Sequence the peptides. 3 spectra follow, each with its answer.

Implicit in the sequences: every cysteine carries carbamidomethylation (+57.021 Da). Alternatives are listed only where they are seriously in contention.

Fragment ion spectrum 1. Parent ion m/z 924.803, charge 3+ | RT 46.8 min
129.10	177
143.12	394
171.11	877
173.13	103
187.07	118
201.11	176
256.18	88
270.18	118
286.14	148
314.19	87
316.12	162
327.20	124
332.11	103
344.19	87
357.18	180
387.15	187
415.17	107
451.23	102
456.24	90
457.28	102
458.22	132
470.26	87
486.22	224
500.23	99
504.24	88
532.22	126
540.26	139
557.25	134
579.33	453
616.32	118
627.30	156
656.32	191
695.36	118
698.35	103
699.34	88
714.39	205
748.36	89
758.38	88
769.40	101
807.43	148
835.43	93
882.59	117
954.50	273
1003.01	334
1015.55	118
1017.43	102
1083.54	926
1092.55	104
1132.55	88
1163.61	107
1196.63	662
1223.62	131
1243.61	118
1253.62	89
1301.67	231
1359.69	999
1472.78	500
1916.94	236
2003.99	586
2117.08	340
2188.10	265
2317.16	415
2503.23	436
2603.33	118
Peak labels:
| m/z | ion |
|---|---|
| 451.23 | y(3) +FER |
| 579.33 | y(4) +K |
| 807.43 | y(6) +LD |
| 954.50 | y(7) +F |
| 1083.54 | y(8) +E |
| 1196.63 | y(9) +L |
| 1359.69 | y(10) +Y |
| 1472.78 | y(11) +L |
| 1916.94 | y(15) |
| 2003.99 | y(16) +S |
| 2117.08 | y(17) +L |
| 2188.10 | y(18) +A |
| 2317.16 | y(19) +E |
| 1223.62 | y(20)^2+ +E |
| 2503.23 | y(21) +G |
| 1301.67 | y(22)^2+ +V |
| 171.11 | b(2) +AV |
| 270.18 | b(3) +V |
| 327.20 | b(4) +G |
| 456.24 | b(5) +E |
| 656.32 | b(7) +EA |
| 769.40 | b(8) +L |
| 1243.61 | y(21)-NH3^2+ |
| 143.12 | a(2) |
| 187.07 | int GE |
| 286.14 | int VGE |
Interpretation: AVVGEEALSSEDLLYLEFLDKFER (secure)
Theoretical neutral mass: 2771.3905 Da
Intensity explained: 65%
Protein match: Vacuolar proton pump subunit B (E5676_scaffold3037G00220, A0A5A7SH13)
Protein positions: 471-494
Observed mass: 2771.387 Da

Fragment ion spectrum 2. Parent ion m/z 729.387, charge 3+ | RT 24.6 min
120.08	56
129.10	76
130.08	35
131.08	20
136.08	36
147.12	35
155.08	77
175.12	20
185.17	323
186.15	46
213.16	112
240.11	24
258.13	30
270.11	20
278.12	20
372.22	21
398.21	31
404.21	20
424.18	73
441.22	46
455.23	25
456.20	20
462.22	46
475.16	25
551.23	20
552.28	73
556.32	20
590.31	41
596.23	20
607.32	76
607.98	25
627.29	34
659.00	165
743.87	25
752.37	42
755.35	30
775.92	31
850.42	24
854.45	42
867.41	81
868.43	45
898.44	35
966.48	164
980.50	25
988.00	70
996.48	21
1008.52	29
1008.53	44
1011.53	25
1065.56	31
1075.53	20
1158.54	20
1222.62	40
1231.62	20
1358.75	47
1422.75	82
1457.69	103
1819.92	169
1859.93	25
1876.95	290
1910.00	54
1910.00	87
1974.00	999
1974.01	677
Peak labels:
| m/z | ion |
|---|---|
| 147.12 | y(1) +K |
| 462.22 | y(4) +GEE |
| 590.31 | y(5) +K |
| 867.41 | y(7) +NY |
| 966.48 | y(8) +V |
| 1065.56 | y(9) +V |
| 1422.75 | y(12) +PM(ox)I |
| 775.92 | y(13)^2+ +K |
| 1819.92 | y(16) +PGD |
| 1876.95 | y(17) +G |
| 1974.00 | y(18) +P |
| 213.16 | b(2) +VI |
| 1008.52 | b(10) |
| 129.10 | y(1)-H2O |
| 1859.93 | y(17)-NH3 |
| 1910.00 | y(18)-CH4SO |
| 854.45 | b(16)-NH3^2+ |
| 1011.53 | b(19)-H2O^2+ |
| 185.17 | a(2) |
| 155.08 | int PG |
| 270.11 | int PGD |
| 398.21 | int PGDK |
| 424.18 | int PGPGD |
| 552.28 | int PGPGDK |
| 556.32 | int PM(ox)IVV |
| 136.08 | immonium Y |
Interpretation: VIPGPGDKPM(ox)IVVNYKGEEK (secure)
Theoretical neutral mass: 2185.1453 Da
Intensity explained: 59%
Protein match: Heat shock cognate 70 kDa protein 2 (E5676_scaffold500G00110, A0A5A7SRF3)
Protein positions: 97-116
Observed mass: 2185.139 Da

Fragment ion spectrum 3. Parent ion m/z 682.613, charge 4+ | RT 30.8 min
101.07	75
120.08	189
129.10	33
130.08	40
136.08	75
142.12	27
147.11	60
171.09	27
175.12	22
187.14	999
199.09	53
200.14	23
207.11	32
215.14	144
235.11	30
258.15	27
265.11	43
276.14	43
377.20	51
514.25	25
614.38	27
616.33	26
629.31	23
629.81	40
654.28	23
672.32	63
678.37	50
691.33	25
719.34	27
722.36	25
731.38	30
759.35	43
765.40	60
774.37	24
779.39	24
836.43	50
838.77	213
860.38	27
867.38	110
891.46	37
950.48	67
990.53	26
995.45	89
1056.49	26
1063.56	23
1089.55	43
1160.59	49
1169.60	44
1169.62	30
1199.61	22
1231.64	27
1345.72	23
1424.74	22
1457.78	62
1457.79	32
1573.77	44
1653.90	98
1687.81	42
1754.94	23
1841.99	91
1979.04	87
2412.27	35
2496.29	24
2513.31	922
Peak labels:
| m/z | ion |
|---|---|
| 147.11 | y(1) +K |
| 377.20 | y(3) +TE |
| 1089.55 | y(10) |
| 1160.59 | y(11) +A |
| 1231.64 | y(12) +A |
| 616.33 | y(12)^2+ |
| 1457.79 | y(14) +LL |
| 1653.90 | y(16) +PV |
| 1754.94 | y(17) +T |
| 1841.99 | y(18) +S |
| 1979.04 | y(19) +H |
| 2412.27 | y(23) |
| 2513.31 | y(24) +T |
| 215.14 | b(2) +TI |
| 129.10 | y(1)-H2O |
| 258.15 | y(2)-H2O |
| 1169.60 | y(22)-NH3^2+ |
| 2496.29 | y(24)-NH3 |
| 731.38 | b(7)-H2O |
| 1056.49 | b(10)-H2O |
| 187.14 | a(2) |
| 678.37 | precursor-NH3^4+ |
| 120.08 | immonium F |
Interpretation: TITGFQTHSTPVLLAAGDRAELATEK (probable)
Theoretical neutral mass: 2726.4239 Da
Intensity explained: 63%
Observed mass: 2726.423 Da

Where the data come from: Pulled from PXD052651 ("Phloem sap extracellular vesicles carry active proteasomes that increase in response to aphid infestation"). The material is from Cucumis melo var. momordica. The sample: material: phloem sap extracellular vesicles. Digestion protease: trypsin. The instrument in this experiment was TripleTOF 5600.